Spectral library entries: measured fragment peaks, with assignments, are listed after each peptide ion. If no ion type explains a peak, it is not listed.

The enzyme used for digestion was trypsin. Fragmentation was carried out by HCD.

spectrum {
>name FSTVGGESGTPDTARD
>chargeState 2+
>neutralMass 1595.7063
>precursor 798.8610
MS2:
120.079, 6 "F immonium"
318.145, 45 "b3-18"
462.230, 19 "y4"
674.307, 47 "y6"
832.376, 26 "y8"
919.406, 31 "y9"
1105.476, 40 "y11"
1162.491, 100 "y12"
1261.578, 18 "y13"
}
Confidence in the match: confident